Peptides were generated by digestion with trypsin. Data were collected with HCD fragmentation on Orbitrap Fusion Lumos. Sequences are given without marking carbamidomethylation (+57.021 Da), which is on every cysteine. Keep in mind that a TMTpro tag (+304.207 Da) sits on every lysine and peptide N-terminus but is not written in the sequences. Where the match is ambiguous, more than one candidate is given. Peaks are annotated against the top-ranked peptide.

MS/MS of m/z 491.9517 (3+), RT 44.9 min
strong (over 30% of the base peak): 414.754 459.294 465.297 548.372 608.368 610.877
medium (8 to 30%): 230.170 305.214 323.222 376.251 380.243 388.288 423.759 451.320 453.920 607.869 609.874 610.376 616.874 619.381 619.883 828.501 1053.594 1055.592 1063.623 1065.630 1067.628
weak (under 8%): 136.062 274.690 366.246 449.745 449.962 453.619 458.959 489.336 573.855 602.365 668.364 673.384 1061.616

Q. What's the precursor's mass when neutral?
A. A neutral mass of 1472.833 Da follows from (m/z − 1.00728) × 3.

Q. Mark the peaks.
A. 451.32 y1, 548.37 y2, 274.69 y2(2+), 376.25 b1, 489.34 b2, 323.22 b3(2+), 380.24 b4(2+), 828.50 b5-H3PO4, 414.75 b5-H3PO4(2+), 459.29 precursor-H3PO4(3+), 305.21 cleaved tag

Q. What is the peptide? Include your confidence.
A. ALRNS(ph)PK - confident, 99%

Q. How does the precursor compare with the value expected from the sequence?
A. Error -2.0 ppm vs. calculated m/z 491.9527.

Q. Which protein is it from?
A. BRD4-interacting chromatin-remodeling complex-associated protein-like (Bicral, Q8CHH5), residues 972 to 978.

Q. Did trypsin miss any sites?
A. Yes, 1; the enzyme did not cut after R3.